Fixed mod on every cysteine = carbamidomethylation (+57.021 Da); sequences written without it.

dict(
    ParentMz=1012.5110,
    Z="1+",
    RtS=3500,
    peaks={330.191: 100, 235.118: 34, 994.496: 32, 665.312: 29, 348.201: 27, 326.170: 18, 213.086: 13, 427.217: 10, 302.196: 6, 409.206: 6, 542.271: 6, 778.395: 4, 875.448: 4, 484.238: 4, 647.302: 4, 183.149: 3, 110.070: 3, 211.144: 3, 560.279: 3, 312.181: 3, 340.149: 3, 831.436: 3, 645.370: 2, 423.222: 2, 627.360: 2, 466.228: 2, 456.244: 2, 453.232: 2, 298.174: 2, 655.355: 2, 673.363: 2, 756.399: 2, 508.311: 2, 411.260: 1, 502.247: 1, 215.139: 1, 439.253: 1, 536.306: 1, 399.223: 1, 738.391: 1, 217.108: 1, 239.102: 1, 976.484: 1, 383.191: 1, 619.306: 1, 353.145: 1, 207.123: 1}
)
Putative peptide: HPIPDLTGY - 99%
Chemical formula: C47H69N11O14
Error: +1.2 ppm
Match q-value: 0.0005
Measured neutral mass: 1011.504 Da
Fragment matches: 235.118: b2, 994.496: parent-18, 665.312: y6, 348.201: b3, 326.170: internal IPD, 213.086: internal PD, 427.217: internal PDLT, 542.271: b5-18, 778.395: y7, 875.448: y8, 484.238: internal PDLTG, 647.302: y6-18, 183.149: internal PI-28, 110.070: imm H, 211.144: internal PI, 560.279: b5, 340.149: y3, 831.436: b8, 645.370: a6, 423.222: internal PIPD, 453.232: y4, 655.355: b6-18, 673.363: b6, 756.399: b7-18, 215.139: internal LT, 439.253: internal IPDL, 536.306: internal PIPDL, 239.102: y2, 207.123: a2

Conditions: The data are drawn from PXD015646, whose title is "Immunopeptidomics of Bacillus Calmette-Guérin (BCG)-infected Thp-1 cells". Sample details: organism: Homo sapiens infected with Mycobacterium bovis BCG; strain: THP-1; material: macrophage-like cells (PMA-differentiated); treatment: infection with BCG-GFP; extract: HLA class I-bound peptides (W6/32 immunoprecipitation); fraction: pooled odd HPLC fractions. No protease step here; the peptides were measured undigested. Instrument: Orbitrap Fusion Lumos.